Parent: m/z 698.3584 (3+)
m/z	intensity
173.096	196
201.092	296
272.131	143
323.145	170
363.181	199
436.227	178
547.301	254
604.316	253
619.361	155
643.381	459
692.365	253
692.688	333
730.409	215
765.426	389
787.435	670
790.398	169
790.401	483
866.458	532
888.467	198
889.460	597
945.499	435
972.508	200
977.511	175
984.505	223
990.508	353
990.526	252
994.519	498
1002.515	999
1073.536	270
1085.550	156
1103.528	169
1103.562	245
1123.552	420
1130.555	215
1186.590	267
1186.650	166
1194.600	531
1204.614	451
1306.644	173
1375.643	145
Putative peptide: GHQLPAWVTTGGTGSPAQTVK
P(correct): 99%
PTMs: none | Theoretical neutral mass: 2092.0702 Da | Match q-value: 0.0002 | Residues whose order the peaks leave open: G1-Q3, P5-A6, P16-K21
Labelled peaks: 323.15 b3, 436.23 b4, 604.32 b6, 643.38 y6, 692.37 parent-H2O³⁺, 692.69 parent-NH3³⁺, 730.41 y7, 787.44 y8, 790.40 b7, 888.47 y9, 889.46 b8, 945.50 y10, 972.51 b9-H2O, 984.51 y11-H2O, 990.51 b9, 1002.52 y11, 1073.54 b10-H2O, 1085.55 y12-H2O, 1103.56 y12, 1130.56 b11-H2O, 1186.59 y13-H2O, 1204.61 y13, 1306.64 b13

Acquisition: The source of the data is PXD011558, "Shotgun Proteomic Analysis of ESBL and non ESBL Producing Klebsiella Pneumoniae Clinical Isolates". organism=Klebsiella pneumoniae subsp. pneumoniae KP5-1. Proteolysis was carried out with trypsin. Spectrometer: TripleTOF 5600.